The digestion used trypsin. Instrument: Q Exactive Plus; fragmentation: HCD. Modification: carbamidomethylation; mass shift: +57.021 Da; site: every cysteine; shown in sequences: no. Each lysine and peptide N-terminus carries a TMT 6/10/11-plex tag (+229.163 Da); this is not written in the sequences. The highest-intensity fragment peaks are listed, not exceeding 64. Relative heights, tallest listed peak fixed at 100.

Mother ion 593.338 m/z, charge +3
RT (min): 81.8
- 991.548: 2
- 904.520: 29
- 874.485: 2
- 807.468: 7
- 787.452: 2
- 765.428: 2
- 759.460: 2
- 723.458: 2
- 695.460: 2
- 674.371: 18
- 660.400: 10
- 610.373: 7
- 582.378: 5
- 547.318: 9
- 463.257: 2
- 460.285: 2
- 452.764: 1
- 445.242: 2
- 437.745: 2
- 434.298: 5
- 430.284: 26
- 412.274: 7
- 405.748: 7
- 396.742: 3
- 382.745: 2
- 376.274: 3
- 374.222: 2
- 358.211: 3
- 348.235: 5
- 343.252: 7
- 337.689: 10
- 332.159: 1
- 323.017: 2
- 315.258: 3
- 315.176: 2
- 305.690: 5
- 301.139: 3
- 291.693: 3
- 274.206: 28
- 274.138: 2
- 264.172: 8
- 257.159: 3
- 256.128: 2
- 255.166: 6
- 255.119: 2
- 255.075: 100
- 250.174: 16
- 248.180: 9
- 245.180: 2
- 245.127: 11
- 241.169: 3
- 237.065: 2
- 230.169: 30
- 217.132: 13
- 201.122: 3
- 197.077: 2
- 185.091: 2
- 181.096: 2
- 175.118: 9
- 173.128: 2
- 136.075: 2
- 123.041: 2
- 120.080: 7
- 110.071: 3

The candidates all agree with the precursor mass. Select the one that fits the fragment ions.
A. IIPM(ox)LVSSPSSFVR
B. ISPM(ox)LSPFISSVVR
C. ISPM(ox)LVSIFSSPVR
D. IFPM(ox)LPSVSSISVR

The answer is B.

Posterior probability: 0.99
Peak labels:
120.080: imm F
175.118: y1
230.169: tag ion
256.128: internal SSV-H2O
257.159: y2-NH3
274.138: internal SSV
315.258: a1
332.159: internal SPF
343.252: b1
358.211: internal PFI
412.274: b2-H2O
430.284: b2
445.242: internal LSPF
452.764: y8²⁺
460.285: y4
547.318: y5
610.373: b4-CH4SO
660.400: y6
674.371: b4
723.458: b5-CH4SO
759.460: a5
787.452: b5
807.468: y7
874.485: b6
904.520: y8
991.548: y9